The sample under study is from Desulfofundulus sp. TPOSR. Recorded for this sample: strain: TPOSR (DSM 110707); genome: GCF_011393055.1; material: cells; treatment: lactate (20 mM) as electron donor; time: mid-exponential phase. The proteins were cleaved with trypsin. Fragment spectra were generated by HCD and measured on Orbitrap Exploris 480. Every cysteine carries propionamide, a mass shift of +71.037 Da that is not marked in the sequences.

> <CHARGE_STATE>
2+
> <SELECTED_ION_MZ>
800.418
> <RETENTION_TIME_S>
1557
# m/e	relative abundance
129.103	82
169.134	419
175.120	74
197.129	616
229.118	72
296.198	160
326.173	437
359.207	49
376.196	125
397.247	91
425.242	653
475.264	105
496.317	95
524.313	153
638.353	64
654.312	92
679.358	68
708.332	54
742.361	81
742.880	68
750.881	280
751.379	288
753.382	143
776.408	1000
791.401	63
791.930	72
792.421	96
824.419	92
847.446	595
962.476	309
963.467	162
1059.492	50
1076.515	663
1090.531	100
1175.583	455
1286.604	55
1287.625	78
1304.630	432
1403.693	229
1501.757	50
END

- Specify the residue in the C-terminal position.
  Arginine, R.

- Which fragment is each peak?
  175.120 (y_1); 376.196 (y_3); 475.264 (y_4); 679.358 (y_6); 776.408 (y_7); 847.446 (y_8); 962.476 (y_9); 1076.515 (y_10); 1175.583 (y_11); 1304.630 (y_12); 1403.693 (y_13); 750.881 (y_14++); 197.129 (b_2); 296.198 (b_3); 425.242 (b_4); 524.313 (b_5); 638.353 (b_6); 753.382 (b_7); 824.419 (b_8); 1059.492 (y_10-NH3); 742.361 (y_14-NH3++); 169.134 (a_2); 397.247 (a_4); 496.317 (a_5); 791.401 (precursor-H2O++); 229.118 (VE internal); 326.173 (PVE internal); 654.312 (PVEVND internal); 751.379 (y_14++ M+1)

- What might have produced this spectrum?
  VPVEVNDAPGFVSNR [confident, 99%]